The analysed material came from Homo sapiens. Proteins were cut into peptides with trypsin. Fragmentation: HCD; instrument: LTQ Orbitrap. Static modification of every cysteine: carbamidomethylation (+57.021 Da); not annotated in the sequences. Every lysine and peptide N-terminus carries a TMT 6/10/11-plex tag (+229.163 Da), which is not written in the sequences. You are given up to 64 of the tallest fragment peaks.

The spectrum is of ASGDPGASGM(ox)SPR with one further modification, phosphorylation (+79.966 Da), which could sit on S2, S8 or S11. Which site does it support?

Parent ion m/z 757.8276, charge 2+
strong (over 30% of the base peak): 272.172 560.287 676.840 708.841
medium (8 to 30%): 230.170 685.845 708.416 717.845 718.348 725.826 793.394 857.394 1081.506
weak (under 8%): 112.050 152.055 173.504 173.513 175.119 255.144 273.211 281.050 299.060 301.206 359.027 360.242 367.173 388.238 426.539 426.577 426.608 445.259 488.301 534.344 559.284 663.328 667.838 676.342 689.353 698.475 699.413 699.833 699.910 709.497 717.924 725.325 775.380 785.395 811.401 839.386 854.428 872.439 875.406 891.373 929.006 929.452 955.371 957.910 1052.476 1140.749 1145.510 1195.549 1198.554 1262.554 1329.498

Site: S11. Peptide: ASGDPGASGM(ox)S(ph)PR. The fragment evidence, b8 at 872.439 and b9 at 929.452, agrees with S11 but not with S8. A fit to b4 at 560.287, b9 at 929.452 and y9 at 955.371 is obtained with S11 and not with S2.

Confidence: near certain
Peak labels: 175.12 y1; 272.17 y2; 955.37 y9; 301.21 b1; 388.24 b2; 445.26 b3; 560.29 b4; 785.40 b7; 872.44 b8; 929.45 b9; 255.14 y2-NH3; 857.39 y9-H3PO4; 891.37 y9-CH4SO; 854.43 b8-H2O; 1145.51 b11-H3PO4; 273.21 a1; 360.24 a2; 708.84 precursor-H3PO4^2; 725.83 precursor-CH4SO^2; 230.17 intact tag